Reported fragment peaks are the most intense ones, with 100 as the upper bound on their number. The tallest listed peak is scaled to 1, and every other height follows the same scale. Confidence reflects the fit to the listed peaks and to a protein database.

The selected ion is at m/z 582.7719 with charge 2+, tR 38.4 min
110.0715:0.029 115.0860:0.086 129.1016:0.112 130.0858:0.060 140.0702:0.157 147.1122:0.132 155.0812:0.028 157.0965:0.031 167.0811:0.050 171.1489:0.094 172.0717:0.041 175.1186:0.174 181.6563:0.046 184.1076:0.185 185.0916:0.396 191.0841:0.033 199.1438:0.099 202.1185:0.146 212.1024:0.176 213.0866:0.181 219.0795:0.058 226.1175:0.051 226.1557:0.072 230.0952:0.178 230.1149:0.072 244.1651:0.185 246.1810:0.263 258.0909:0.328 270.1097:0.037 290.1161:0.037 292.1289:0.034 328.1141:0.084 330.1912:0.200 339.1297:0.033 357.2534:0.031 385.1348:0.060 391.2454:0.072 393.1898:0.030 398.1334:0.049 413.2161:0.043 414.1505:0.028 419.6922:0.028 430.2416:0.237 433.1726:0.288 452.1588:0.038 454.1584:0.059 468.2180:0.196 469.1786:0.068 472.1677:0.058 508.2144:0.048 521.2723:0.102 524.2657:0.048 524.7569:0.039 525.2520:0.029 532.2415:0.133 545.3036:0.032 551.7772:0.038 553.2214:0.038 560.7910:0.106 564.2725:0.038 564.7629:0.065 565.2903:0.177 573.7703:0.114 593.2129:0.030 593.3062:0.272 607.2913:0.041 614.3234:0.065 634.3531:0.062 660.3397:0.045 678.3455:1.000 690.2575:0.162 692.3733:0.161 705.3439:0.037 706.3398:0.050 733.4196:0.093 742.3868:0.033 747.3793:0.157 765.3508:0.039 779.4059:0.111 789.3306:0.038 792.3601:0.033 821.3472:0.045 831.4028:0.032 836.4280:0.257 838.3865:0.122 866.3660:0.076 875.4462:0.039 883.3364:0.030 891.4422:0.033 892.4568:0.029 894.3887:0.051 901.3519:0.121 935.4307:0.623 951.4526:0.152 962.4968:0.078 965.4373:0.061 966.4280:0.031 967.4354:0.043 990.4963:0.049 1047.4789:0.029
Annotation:
| m/z | ion |
|---|---|
| 147.1122 | y(1) +K |
| 246.1810 | y(2) +V |
| 524.2657 | y(4) +YD |
| 678.3455 | y(6) +PG |
| 838.3865 | y(7) +C(+57.02) |
| 419.6922 | y(7) 2+ |
| 935.4307 | y(8) +P |
| 468.2180 | y(8) 2+ |
| 230.1149 | b(2) +QT |
| 129.1016 | y(1)-H2O |
| 130.0858 | y(1)-NH3 |
| 564.2725 | y(5)-NH3 |
| 660.3397 | y(6)-H2O |
| 821.3472 | y(7)-NH3 |
| 212.1024 | b(2)-H2O |
| 213.0866 | b(2)-NH3 |
| 901.3519 | b(8)-H2O |
| 202.1185 | a(2) |
| 573.7703 | precursor-H2O 2+ |
| 433.1726 | PGYD internal |
| 532.2415 | PGYDV internal |
| 690.2575 | PC(+57.02)PGYD internal |
Putative peptide: QTPC(+57.02)PGYDVK 0.99
Modified residues: carbamidomethylation on C4 | Backbone bonds with an ion: 6 of 9 | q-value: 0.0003 | Protein match: Conserved protein (Rv3773c, P72040) | Location: 42-51 | Organism: Mycobacterium tuberculosis | Measured neutral mass: 1163.529 Da

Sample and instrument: The specimen is from Mycobacterium tuberculosis H37Rv. Proteolysis: trypsin. Which instrument? Orbitrap Eclipse.